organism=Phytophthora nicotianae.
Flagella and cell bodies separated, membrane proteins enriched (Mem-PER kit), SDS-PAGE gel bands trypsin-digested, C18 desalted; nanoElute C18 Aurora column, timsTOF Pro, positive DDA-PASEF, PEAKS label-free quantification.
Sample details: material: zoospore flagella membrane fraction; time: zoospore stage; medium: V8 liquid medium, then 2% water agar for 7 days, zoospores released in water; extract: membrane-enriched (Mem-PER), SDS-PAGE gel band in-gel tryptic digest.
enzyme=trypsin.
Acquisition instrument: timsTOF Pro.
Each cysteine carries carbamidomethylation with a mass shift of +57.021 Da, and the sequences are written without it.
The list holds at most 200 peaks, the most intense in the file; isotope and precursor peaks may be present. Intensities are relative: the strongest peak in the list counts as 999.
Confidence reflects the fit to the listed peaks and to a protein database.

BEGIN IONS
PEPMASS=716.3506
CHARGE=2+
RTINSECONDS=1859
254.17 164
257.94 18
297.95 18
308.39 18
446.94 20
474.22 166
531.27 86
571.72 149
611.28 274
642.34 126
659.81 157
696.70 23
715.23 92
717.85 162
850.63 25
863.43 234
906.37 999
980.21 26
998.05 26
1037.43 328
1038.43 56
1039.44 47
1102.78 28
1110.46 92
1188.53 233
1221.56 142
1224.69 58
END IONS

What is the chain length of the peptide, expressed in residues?
13 residues long.

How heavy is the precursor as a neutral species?
From (m/z − 1.00728) × 2 we get 1430.687 Da.

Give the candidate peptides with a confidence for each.
LPLAMDSVMDDPK
P(correct): 99%

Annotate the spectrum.
474.22: y4
611.28: y11^2
659.81: y12^2
1037.43: y9
1038.43: y9 iso1
1039.44: y9 iso2
1188.53: b11
1221.56: y11

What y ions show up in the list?
y4, y9, y11 and y12.